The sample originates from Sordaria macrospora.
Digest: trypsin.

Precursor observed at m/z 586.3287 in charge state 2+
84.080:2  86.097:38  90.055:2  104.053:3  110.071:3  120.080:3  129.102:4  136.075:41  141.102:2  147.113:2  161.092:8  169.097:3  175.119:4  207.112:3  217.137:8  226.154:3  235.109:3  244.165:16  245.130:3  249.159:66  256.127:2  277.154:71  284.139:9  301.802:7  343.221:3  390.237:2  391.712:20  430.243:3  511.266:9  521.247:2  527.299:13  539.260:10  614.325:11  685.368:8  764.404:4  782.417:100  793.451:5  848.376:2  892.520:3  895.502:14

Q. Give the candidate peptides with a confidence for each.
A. YLIPASPWPK, probability 0.99

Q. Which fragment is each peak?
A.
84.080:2[K-NH3 immonium]  86.097:38[L/I immonium]  90.055:2[unassigned]  104.053:3[unassigned]  110.071:3[unassigned]  120.080:3[unassigned]  129.102:4[y1-H2O]  136.075:41[Y immonium]  141.102:2[internal-PA-CO]  147.113:2[y1]  161.092:8[unassigned]  169.097:3[internal-PA]  175.119:4[unassigned]  207.112:3[unassigned]  217.137:8[unassigned]  226.154:3[y2-H2O]  235.109:3[unassigned]  244.165:16[y2]  245.130:3[unassigned]  249.159:66[a2]  256.127:2[internal-PAS]  277.154:71[b2]  284.139:9[internal-PW]  301.802:7[unassigned]  343.221:3[unassigned]  390.237:2[b3]  391.712:20[y7^2+]  430.243:3[y3]  511.266:9[unassigned]  521.247:2[unassigned]  527.299:13[y4]  539.260:10[internal-PASPW]  614.325:11[y5]  685.368:8[y6]  764.404:4[y7-H2O]  782.417:100[y7]  793.451:5[unassigned]  848.376:2[unassigned]  892.520:3[unassigned]  895.502:14[y8]

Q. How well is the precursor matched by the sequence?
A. m/z (calc) = 586.3291; error = -0.8 ppm.